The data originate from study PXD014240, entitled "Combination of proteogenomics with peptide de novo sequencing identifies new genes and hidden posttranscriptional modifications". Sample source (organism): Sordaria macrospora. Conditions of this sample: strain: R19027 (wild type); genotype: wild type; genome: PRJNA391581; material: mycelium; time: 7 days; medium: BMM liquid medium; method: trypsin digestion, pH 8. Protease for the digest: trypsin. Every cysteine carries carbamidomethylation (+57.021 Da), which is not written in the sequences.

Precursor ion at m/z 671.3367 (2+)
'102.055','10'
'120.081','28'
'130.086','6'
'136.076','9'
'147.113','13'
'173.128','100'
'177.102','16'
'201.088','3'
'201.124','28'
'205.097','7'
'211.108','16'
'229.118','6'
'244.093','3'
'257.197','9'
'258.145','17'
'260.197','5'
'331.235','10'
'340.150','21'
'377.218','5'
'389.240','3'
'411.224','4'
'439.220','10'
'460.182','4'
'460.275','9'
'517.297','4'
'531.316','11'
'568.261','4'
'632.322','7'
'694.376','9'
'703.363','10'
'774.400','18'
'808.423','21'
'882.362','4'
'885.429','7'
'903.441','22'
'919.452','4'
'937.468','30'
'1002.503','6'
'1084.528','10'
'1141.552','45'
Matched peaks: {"147.113": "y1", "260.197": "y2", "331.235": "y3", "460.275": "y4", "531.316": "y5", "694.376": "y6", "808.423": "y7", "937.468": "y8", "1084.528": "y9", "1141.552": "y10", "201.124": "b2", "258.145": "b3", "130.086": "y1-NH3", "919.452": "y8-H2O", "173.128": "a2", "177.102": "internal GF-CO", "201.088": "internal AE", "205.097": "internal GF", "244.093": "internal EN", "102.055": "imm E", "120.081": "imm F", "136.076": "imm Y"}
Candidate peptides: {"SLGFENYAEALK": "99%"}
Mods: none; Calculated monoisotopic mass: 1340.6612 Da; Cleavages seen: 10 of 11; Neutral mass: 1340.659 Da; Cleavage: one end was not made by the enzyme; Stretches of unproven order: S1-L2